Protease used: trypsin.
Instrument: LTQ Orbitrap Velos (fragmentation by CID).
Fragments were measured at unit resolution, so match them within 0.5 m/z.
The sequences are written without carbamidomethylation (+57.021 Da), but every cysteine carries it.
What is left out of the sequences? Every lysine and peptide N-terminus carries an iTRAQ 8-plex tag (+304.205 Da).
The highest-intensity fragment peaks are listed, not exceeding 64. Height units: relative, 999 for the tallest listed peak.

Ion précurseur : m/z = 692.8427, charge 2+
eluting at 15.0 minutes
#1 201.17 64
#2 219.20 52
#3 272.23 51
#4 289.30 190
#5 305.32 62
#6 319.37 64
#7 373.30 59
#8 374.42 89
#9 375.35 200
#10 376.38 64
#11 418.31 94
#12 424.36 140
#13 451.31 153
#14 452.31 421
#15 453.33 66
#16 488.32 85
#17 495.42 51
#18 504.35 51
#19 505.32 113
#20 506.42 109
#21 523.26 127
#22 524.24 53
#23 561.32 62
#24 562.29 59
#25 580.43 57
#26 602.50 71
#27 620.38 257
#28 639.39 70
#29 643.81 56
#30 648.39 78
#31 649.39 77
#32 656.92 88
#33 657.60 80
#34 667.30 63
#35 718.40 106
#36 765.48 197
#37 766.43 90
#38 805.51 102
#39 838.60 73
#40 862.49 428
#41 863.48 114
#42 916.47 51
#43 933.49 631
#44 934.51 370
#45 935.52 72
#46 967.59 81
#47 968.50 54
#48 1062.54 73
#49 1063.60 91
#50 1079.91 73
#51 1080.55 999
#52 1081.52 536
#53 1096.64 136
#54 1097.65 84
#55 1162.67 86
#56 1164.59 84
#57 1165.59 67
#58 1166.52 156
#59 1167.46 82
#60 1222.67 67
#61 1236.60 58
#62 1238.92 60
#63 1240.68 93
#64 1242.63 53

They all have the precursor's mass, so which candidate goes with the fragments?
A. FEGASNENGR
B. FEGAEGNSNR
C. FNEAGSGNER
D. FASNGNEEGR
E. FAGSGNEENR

Answer: E
A count of matched b and y ions gives 3 for A, 7 for B, 7 for C, 4 for D and 13 for E.

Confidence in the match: secure, 99%
Ion assignments: 933.49 = y9 | 862.49 = y8 | 452.31 = b1 | 934.51 = y9 isotope | 289.30 = y2 | 424.36 = a1 | 1096.64 = b8 | 863.48 = y8 isotope | 505.32 = b2-H2O | 718.40 = y6 | 805.51 = y7 | 418.31 = y3 | 1097.65 = b8 isotope | 967.59 = b7 | 838.60 = b6 | 639.39 = a4 | 453.33 = b1 isotope | 580.43 = b3 | 968.50 = b7 isotope | 916.47 = y9-NH3 | 272.23 = y2-NH3 | 495.42 = a2